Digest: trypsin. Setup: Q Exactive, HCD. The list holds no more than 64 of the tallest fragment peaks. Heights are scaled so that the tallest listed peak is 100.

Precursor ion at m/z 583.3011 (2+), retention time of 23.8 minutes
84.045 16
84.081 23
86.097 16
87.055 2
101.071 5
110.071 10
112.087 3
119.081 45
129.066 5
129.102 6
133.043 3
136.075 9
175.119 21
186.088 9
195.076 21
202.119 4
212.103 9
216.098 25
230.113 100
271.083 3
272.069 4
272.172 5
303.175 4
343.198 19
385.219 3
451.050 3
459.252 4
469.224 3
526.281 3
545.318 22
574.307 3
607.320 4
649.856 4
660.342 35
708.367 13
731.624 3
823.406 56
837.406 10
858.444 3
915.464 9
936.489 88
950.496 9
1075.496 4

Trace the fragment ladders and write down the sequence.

From precursor m/z 583.3011 and charge 2+, the neutral mass comes to 1164.588 Da.

y series read C-terminus first; origin at water plus a proton (19.018):
y1 175.119: +156.101 = R
y2 303.175: +128.056 = Q
y? 545.318: +242.143 = a gap that may be E + L/I, or K + N (this step gives no order)
y? 660.342: +115.024 = D
y? 823.406: +163.064 = Y
y? 936.489: +113.083 = L/I
Interval from the last y ion to the full peptide (MH+): 229.11 = a gap that may be Q + T (this step gives no order)

b ladder, read from the N-terminal end, beginning with a proton (1.007):
b2 230.113: +229.106 = a gap that may be Q + T (this step gives no order)
b3 343.198: +113.085 = L/I

What the steps support is {229.106}LYD{242.143}QR; they leave the rest open. Read L as L or I.

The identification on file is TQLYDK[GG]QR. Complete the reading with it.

Gap 229.106 -> TQ (229.106)
Gap 242.143 -> K[GG] (242.138)
Calculated mass 1164.589 Da; observed 1164.588 Da.

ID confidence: very strong, 99%
Fragment matches: 84.05 [Imm-Q-NH3] | 86.10 [Imm-L/I] | 101.07 [Imm-Q] | 112.09 [Imm-R-NH3] | 136.08 [Imm-Y] | 175.12 [y1] | 202.12 [a2] | 212.10 [b2-H2O] | 230.11 [b2] | 303.18 [y2] | 343.20 [b3] | 545.32 [y3] | 660.34 [y4] | 823.41 [y5] | 936.49 [y6]